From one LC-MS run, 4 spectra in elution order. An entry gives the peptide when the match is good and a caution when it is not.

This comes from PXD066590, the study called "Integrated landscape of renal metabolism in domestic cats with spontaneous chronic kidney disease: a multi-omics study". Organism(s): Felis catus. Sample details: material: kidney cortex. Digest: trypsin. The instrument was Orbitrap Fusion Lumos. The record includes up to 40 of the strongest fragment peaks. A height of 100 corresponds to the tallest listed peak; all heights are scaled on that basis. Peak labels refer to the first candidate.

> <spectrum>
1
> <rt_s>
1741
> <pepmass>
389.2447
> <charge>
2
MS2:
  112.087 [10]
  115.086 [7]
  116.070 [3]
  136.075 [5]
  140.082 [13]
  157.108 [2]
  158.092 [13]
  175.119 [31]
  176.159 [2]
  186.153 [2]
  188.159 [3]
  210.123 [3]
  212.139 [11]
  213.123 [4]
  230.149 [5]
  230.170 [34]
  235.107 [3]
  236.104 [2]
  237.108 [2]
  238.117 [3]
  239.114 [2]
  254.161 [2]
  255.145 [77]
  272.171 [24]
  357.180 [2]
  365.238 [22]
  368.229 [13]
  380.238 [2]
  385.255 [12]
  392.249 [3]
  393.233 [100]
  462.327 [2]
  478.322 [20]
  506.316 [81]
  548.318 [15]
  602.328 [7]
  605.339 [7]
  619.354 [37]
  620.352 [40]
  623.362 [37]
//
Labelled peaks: none
Leading candidate: not identified

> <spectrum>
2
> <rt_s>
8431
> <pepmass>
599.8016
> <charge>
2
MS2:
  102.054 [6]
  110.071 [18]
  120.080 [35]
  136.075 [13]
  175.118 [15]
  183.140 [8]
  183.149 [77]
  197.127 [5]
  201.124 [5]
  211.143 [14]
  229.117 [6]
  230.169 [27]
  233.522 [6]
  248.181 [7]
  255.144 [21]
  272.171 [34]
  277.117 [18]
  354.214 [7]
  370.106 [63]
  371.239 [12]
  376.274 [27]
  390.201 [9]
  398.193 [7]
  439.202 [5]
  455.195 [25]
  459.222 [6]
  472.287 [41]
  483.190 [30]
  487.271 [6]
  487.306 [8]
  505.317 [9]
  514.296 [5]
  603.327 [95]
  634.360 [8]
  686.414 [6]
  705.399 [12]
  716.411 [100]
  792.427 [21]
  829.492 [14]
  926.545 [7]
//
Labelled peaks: none
Leading candidate: unassigned

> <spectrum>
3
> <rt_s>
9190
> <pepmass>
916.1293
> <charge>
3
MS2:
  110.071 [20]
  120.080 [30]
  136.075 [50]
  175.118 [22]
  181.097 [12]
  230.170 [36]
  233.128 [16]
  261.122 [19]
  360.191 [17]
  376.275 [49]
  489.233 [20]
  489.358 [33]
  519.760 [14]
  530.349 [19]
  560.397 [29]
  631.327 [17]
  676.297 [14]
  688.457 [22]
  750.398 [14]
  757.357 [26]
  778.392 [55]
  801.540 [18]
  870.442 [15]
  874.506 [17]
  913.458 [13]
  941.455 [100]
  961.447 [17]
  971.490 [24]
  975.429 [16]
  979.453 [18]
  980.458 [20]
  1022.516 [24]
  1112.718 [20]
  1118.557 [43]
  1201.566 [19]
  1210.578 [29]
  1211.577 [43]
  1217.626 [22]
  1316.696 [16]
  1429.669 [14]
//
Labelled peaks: none
Leading candidate: not identified

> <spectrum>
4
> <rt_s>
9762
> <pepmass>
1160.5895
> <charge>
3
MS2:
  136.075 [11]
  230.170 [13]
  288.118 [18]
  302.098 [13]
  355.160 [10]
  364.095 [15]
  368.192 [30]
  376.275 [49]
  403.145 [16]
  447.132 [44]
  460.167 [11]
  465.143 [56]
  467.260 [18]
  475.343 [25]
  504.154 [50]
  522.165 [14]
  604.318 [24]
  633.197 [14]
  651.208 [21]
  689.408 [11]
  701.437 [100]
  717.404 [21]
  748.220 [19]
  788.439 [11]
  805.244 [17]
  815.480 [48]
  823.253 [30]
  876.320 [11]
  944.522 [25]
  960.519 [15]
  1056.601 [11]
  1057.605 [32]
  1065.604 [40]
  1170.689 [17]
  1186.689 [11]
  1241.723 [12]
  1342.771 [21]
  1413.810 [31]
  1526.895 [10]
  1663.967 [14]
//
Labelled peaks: none
Leading candidate: unidentified